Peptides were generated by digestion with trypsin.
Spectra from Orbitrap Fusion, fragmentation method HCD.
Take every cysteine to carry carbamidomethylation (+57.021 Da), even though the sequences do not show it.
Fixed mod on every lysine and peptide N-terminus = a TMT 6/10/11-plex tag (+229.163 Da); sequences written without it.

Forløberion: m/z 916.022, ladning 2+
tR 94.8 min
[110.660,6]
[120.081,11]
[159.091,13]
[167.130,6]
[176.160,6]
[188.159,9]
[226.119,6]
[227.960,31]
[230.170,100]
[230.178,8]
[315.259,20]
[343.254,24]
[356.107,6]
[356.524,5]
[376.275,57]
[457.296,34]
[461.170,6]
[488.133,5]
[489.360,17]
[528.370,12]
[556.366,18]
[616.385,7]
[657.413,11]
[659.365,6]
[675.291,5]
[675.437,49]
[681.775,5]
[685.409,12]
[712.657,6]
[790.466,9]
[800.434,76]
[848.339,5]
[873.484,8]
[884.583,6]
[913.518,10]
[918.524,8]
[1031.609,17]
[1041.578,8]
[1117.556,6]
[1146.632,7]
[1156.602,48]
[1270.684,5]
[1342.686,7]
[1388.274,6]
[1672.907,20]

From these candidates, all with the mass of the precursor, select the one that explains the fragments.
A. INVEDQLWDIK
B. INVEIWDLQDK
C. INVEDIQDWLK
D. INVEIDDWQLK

Answer: C
b and y ions with a match: 12 for A, 6 for B, 16 for C and 10 for D.

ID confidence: 0.99
Explained peaks:
159.091  immonium W
230.170  cleaved tag
315.259  a1
343.254  b1
376.275  y1
457.296  b2
489.360  y2
528.370  a3
556.366  b3
657.413  a4
675.437  y3
685.409  b4
790.466  y4
800.434  b5
913.518  b6
918.524  y5
1031.609  y6
1041.578  b7
1146.632  y7
1156.602  b8
1342.686  b9